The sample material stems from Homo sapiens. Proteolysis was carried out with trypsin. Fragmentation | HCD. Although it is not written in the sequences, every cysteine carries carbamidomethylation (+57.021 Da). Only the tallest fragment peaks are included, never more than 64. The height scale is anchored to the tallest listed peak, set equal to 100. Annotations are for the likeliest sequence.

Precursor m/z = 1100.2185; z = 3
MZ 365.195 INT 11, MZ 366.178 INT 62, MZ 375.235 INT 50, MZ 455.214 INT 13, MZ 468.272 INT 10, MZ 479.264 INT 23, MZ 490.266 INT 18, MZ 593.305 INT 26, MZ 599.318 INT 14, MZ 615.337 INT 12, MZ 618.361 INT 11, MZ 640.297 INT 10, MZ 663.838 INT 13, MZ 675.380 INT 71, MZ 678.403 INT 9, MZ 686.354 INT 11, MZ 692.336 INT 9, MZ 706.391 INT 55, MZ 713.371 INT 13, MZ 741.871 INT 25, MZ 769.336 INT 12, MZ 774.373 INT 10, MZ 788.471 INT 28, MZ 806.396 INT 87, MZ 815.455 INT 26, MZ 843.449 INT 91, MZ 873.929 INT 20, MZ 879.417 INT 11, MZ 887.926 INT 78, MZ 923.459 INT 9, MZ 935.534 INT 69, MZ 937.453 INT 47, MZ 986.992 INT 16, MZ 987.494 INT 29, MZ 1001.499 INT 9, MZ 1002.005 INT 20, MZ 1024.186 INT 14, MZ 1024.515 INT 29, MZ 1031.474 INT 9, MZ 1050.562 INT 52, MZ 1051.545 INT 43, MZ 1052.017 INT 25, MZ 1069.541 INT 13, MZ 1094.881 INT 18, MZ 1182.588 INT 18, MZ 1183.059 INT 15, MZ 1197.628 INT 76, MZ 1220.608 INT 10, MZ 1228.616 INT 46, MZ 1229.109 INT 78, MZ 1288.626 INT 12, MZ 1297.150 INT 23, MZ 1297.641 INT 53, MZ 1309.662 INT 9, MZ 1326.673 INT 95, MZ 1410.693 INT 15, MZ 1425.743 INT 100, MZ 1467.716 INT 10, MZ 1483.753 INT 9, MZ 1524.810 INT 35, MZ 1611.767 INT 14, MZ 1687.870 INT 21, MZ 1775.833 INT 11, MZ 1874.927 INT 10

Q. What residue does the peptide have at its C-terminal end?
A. That is arginine (R).

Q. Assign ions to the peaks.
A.
int. HIN	365.20
b3	366.18
y3	375.24
int. PELD	455.21
y8++	468.27
b4	479.26
y4	490.27
b5	593.31
y10++	599.32
y5	618.36
int. PELDGQ	640.30
y11++	663.84
y6	675.38
b6	706.39
y12++	713.37
b13++	741.87
y7	788.47
b14++	806.40
a7	815.46
b7	843.45
b15-NH3++	879.42
b15++	887.93
y8	935.53
b16++	937.45
b17++	986.99
b17++ isotope	987.49
y17++	1001.50
y17++ isotope	1002.01
y26+++	1024.19
y26+++ isotope	1024.52
y9	1050.56
b9-H2O	1051.55
b9	1069.54
y10	1197.63
y21++	1228.62
y21++ isotope	1229.11
y22-NH3++	1288.63
y22++	1297.15
b11	1297.64
y11-NH3	1309.66
y11	1326.67
y24++	1410.69
y12	1425.74
y13	1524.81
b14	1611.77
y14	1687.87

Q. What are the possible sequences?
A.
* VEHINLHPELDGQEYVVEFDFLGKDSIR (confident, 99%)